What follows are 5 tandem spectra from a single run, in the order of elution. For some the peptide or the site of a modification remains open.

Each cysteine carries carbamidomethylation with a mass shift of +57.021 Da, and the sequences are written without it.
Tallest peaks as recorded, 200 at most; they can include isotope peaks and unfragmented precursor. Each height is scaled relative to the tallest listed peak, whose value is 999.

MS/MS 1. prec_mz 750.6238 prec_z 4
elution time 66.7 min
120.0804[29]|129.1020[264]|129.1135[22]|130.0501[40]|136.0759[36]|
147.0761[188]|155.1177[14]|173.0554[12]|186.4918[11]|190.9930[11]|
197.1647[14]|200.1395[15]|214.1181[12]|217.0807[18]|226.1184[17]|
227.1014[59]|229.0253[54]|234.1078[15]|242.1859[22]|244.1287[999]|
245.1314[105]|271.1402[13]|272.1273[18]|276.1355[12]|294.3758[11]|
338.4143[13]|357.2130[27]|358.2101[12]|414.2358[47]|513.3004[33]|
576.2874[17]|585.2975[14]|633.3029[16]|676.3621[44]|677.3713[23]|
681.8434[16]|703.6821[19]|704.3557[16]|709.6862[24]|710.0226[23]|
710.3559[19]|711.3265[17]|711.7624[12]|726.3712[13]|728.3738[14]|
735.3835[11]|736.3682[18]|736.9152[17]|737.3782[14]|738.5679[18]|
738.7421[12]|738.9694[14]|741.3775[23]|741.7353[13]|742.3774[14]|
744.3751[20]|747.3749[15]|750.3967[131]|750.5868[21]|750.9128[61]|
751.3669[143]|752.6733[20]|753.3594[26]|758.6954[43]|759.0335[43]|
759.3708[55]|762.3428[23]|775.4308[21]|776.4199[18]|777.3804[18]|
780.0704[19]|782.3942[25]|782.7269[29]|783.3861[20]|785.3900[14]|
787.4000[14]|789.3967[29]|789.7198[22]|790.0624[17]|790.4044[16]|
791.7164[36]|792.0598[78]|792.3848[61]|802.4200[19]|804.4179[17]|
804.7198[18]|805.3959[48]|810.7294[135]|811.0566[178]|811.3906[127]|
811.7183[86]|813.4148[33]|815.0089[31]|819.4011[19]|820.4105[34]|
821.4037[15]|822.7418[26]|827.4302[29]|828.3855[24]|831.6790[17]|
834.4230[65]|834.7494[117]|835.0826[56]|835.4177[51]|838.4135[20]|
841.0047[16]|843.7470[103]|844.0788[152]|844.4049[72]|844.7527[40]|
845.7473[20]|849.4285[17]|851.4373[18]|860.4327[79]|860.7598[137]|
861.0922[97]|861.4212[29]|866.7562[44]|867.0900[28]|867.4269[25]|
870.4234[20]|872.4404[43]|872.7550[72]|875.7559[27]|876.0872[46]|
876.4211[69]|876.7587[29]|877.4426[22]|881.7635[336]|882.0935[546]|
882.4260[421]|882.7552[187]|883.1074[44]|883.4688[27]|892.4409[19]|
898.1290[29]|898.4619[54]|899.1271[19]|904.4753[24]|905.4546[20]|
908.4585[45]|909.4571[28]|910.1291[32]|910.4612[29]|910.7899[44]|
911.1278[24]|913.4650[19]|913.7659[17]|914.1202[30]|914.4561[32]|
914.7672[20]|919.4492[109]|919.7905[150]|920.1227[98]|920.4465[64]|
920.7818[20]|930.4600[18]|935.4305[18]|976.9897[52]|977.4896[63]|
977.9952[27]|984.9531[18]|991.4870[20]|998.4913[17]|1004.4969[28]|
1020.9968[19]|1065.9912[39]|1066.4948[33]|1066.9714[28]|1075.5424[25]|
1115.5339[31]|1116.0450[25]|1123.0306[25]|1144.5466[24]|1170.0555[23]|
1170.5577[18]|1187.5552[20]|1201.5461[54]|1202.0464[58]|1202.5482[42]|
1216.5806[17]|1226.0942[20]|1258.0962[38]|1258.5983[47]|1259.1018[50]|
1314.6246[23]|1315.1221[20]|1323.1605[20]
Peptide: KLGDVYVNDAFGTAHRAHSSM(ox)VGVNLPQ, 99%
PTMs: oxidation on M21 | Calculated monoisotopic mass: 2998.4719 Da | Cleavages seen: 17 of 27 | Protein match: Phosphoglycerate kinase 1 (PGK1, P00558) | Location: 156-183
What each peak is: imm(F) at 120.0804, imm(R) at 129.1135, y1-NH3 at 130.0501, imm(Y) at 136.0759, y1 at 147.0761, int. GD at 173.0554, int. VN at 214.1181, y2-H2O at 226.1184, y2-NH3 at 227.1014, b2 at 242.1859, y2 at 244.1287, y2 isotope at 245.1314, int. GVN at 271.1402, int. AFG at 276.1355, y3 at 357.2130, b4 at 414.2358, b5 at 513.3004, b6 at 676.3621, b6 isotope at 677.3713, b13-H2O++ at 681.8434, b20+++ at 709.6862, b20+++ isotope at 710.0226, b20+++ 2nd isotope at 710.3559, b21+++ at 758.6954, b21+++ isotope at 759.0335, b21+++ 2nd isotope at 759.3708, b7 at 775.4308, b22+++ at 791.7164, b23+++ at 810.7294, b23+++ isotope at 811.0566, b23+++ 2nd isotope at 811.3906, b23+++ 3rd isotope at 811.7183, b24+++ at 843.7470, b24+++ isotope at 844.0788, b8-NH3 at 872.4404, b25+++ at 881.7635, b25+++ isotope at 882.0935, b25+++ 2nd isotope at 882.4260, b25+++ 3rd isotope at 882.7552, b17++ at 908.4585, b26+++ at 919.4492, b26+++ isotope at 919.7905, b26+++ 2nd isotope at 920.1227, b18++ at 976.9897, b18++ isotope at 977.4896, b18++ 2nd isotope at 977.9952, y19++ at 998.4913, b9 at 1004.4969, b10 at 1075.5424

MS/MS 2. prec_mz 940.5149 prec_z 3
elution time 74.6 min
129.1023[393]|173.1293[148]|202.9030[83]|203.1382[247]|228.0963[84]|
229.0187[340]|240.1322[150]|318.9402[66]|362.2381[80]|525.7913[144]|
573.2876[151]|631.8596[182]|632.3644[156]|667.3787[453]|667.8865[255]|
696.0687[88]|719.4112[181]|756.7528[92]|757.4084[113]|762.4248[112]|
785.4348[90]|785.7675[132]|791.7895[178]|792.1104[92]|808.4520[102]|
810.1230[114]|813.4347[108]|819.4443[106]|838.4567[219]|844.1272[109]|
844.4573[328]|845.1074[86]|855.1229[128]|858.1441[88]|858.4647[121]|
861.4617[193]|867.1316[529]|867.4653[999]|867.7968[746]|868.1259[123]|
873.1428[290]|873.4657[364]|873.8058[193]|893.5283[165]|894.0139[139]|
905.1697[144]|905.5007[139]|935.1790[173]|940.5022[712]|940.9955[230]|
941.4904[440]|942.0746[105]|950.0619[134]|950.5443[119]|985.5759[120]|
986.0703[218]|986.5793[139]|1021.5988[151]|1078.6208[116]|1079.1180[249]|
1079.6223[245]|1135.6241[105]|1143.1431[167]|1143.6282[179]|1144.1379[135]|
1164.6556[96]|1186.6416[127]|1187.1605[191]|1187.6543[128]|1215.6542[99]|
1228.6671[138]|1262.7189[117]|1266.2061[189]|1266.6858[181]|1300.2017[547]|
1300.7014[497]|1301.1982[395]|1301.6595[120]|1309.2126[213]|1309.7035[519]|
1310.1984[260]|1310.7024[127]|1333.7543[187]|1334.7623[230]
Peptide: KELSDIAHRIVAPGKGILAADESTGSIA, 90%
PTMs: none | Calculated monoisotopic mass: 2818.5189 Da | Cleavages seen: 13 of 27 | Protein match: Fructose-bisphosphate aldolase A (ALDOA, P04075) | Location: 14-41
What each peak is: y2 at 203.1382, b2-H2O at 240.1322, b9++ at 525.7913, b5 at 573.2876, b11++ at 631.8596, b11++ isotope at 632.3644, b12++ at 667.3787, b12++ isotope at 667.8865, b7 at 757.4084, b15++ at 808.4520, b17++ at 893.5283, b18++ at 950.0619, b19++ at 985.5759, b19++ isotope at 986.0703, b19++ 2nd isotope at 986.5793, b21++ at 1078.6208, b21++ isotope at 1079.1180, b21++ 2nd isotope at 1079.6223, b22++ at 1143.1431, b23++ at 1186.6416, b24-NH3++ at 1228.6671, b11 at 1262.7189, b26-H2O++ at 1300.2017, b26-H2O++ isotope at 1300.7014, b26-H2O++ 2nd isotope at 1301.1982, b26++ at 1309.2126, b26++ isotope at 1309.7035, b26++ 2nd isotope at 1310.1984, b26++ 3rd isotope at 1310.7024, b12 at 1333.7543, b12 isotope at 1334.7623

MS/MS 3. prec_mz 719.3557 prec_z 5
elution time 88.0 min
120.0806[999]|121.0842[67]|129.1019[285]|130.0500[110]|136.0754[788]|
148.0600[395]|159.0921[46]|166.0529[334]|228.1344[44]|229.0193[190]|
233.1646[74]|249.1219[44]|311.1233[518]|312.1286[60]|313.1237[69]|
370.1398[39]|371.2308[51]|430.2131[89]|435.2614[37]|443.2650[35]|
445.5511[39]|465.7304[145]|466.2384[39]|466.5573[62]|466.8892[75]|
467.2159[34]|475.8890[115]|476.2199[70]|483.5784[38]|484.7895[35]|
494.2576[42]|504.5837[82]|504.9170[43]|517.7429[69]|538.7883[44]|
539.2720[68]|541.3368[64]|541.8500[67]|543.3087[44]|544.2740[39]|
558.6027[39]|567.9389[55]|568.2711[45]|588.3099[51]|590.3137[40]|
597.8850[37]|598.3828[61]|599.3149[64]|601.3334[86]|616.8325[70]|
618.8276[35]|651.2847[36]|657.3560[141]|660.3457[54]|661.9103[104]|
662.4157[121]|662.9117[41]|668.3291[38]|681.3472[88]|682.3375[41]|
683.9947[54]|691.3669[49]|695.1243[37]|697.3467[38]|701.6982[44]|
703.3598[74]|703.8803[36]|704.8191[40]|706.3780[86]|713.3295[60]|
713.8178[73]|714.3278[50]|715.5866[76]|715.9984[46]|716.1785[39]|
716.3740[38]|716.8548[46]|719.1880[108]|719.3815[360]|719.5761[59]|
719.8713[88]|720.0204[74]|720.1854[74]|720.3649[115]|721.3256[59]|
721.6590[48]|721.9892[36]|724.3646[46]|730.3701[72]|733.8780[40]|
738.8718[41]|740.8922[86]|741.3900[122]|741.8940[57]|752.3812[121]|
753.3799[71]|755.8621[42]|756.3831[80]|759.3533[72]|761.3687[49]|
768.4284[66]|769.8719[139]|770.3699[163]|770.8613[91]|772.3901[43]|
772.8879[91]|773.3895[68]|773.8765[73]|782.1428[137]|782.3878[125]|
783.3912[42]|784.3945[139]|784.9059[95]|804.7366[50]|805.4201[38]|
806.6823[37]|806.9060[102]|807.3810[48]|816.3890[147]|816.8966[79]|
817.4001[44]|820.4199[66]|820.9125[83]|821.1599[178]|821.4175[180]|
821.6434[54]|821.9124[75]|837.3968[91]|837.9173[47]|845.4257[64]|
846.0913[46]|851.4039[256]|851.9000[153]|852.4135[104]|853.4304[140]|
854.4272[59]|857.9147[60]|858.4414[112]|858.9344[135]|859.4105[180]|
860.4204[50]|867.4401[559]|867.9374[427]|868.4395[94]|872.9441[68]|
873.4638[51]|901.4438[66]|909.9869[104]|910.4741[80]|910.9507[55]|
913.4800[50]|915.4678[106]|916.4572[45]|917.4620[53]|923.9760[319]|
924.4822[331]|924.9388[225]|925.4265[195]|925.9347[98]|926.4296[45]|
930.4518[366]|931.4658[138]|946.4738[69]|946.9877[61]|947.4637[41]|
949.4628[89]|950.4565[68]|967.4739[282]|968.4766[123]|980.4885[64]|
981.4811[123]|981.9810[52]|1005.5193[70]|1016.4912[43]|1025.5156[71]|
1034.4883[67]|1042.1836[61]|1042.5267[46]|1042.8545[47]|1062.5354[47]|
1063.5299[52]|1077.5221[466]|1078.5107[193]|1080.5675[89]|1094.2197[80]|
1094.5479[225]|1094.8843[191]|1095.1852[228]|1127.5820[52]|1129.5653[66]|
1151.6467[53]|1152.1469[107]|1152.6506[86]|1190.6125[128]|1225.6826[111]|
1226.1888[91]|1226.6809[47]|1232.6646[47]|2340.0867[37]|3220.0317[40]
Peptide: KNIQDNRVHCCLYFISPFGHGLRPVDVGFM(ox), 90%
PTMs: oxidation on M30 | Calculated monoisotopic mass: 3591.7326 Da | Cleavages seen: 12 of 29 | Protein match: Septin-5 (SEPTIN5, Q99719) | Location: 146-175
What each peak is: imm(F) at 120.0806, imm(F) isotope at 121.0842, imm(Y) at 136.0754, y1 at 166.0529, y2-CH4SO at 249.1219, y2 at 313.1237, y3 at 370.1398, b11+++ at 475.8890, b11+++ isotope at 476.2199, b13+++ at 567.9389, b13+++ isotope at 568.2711, b5 at 599.3149, b11-NH3++ at 704.8191, b11++ at 713.3295, y13++ at 724.3646, y14-CH4SO++ at 740.8922, y14-CH4SO++ isotope at 741.3900, y14-CH4SO++ 2nd isotope at 741.8940, b12-NH3++ at 761.3687, b12++ at 769.8719, b12++ isotope at 770.3699, y14++ at 772.8879, y14++ isotope at 773.3895, b13++ at 851.4039, b13++ isotope at 851.9000, y16++ at 872.9441, b14++ at 924.9388, y17++ at 946.4738, b15++ at 981.4811, b15++ isotope at 981.9810, b16-NH3++ at 1016.4912, b26+++ at 1042.1836, b26+++ isotope at 1042.5267, b26+++ 2nd isotope at 1042.8545, b28+++ at 1094.2197, b28+++ isotope at 1094.5479, b28+++ 2nd isotope at 1094.8843
Another precursor seems to contribute: KTASNVEEAFINTAKEIYE (3+, m/z 719.69): y1 at 148.0600, y2 at 311.1233, b6 at 601.3334, y5 at 681.3472, b7 at 730.3701, y6 at 752.3812, y7 at 853.4304, b9 at 930.4518, y8 at 967.4739, b10 at 1077.5221, y9 at 1080.5675, b11 at 1190.6125

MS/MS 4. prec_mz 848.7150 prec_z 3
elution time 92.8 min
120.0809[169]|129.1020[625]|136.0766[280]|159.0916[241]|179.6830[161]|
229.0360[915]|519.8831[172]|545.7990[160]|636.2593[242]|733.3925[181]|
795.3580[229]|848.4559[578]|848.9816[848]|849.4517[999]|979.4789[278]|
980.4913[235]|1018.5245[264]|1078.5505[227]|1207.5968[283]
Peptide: KGFYPSDIAVEWESNGQPENNY, 60%
What each peak is: imm(F) at 120.0809, imm(Y) at 136.0766, imm(W) at 159.0916, y5 at 636.2593, b7 at 795.3580, b9 at 979.4789, b10 at 1078.5505, b11 at 1207.5968

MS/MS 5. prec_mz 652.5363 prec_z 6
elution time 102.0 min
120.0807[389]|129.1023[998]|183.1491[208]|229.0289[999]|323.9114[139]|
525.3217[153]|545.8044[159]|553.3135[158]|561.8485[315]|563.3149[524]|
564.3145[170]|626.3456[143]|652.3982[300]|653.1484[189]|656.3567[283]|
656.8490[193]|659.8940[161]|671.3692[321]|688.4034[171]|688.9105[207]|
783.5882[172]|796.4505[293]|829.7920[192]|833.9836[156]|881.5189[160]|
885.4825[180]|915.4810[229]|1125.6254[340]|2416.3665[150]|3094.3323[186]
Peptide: KVLDSGAPIKIPVGPETLGRIMNVIGEPIDERGPIKT, 60%
What each peak is: b11++ at 561.8485, y10++ at 563.3149, y12++ at 656.3567, b13++ at 659.8940, b7 at 671.3692, b23+++ at 796.4505, b9 at 881.5189, y8 at 915.4810, y10 at 1125.6254

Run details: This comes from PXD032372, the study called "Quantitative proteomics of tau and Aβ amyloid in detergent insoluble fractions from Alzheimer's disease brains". The sample was sourced from Homo sapiens. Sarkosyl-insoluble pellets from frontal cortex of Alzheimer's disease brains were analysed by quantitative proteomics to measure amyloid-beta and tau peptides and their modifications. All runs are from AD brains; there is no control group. Sample conditions: material: frontal cortex; clinical group: Alzheimer's disease. Protease used: Lys-N. Mass spectrometer: Orbitrap Eclipse. Fragmentation method: HCD.